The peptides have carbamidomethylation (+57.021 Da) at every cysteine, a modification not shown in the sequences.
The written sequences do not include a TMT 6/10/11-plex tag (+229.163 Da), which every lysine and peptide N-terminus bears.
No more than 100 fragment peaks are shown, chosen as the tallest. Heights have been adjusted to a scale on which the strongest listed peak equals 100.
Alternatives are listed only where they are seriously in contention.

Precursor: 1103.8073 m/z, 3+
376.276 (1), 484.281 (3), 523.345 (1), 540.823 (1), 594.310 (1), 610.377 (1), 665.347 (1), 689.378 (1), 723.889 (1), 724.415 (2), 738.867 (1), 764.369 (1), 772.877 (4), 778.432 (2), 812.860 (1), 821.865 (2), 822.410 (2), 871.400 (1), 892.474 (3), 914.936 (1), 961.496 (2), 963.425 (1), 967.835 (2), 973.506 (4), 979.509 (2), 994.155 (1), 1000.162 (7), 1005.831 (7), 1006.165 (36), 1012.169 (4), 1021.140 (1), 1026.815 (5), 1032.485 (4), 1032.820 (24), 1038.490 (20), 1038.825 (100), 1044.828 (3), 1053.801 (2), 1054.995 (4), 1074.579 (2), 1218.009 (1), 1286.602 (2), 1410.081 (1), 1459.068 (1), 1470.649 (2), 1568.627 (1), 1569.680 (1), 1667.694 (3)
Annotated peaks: 376.276 y1 | 523.345 y2 | 610.377 y3 | 724.415 y4 | 484.281 y6 2+ | 540.823 y7 2+ | 821.865 y11 2+ | 871.400 y12 2+ | 594.310 b3 | 665.347 b4 | 778.432 b5 | 892.474 b6 | 1286.602 b9 | 1568.627 b11 | 1667.694 b12 | 689.378 y10-H3PO4 2+ | 772.877 y11-H3PO4 2+ | 812.860 y11-H2O 2+ | 822.410 y12-H3PO4 2+ | 963.425 y14-H3PO4 2+ | 961.496 b7-H3PO4 | 1074.579 b8-H3PO4 | 1470.649 b11-H3PO4 | 1459.068 b22-NH3 2+
Best hit: SYNALNS(ph)LNS(ph)DVS(ph)NNS(ph)ISRNSFK
Estimated probability: 75%
Could also be: SYNALNS(ph)LNS(ph)DVS(ph)NNSIS(ph)RNSFK (prob. 5%)
The fragments leave the site open.
Neutral mass: 3308.400 Da

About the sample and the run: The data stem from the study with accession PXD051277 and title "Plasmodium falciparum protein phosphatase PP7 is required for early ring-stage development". Species: Plasmodium falciparum 3D7. Experimental condition: strain: 3D7 DiCre PP7-HA:loxP; material: schizonts (saponin-lysed parasite pellet); medium: RPMI 1640 with Albumax II in human erythrocytes; extract: SMOAC phosphopeptide enrichment, basic reversed-phase fractionation; tmt channels: vehicle (DMSO) vs rapamycin-induced PP7 disruption, 5 each; fraction: fraction 4. Proteins were subjected to digestion with trypsin. Fragment spectra were generated by CID and measured on Orbitrap Eclipse.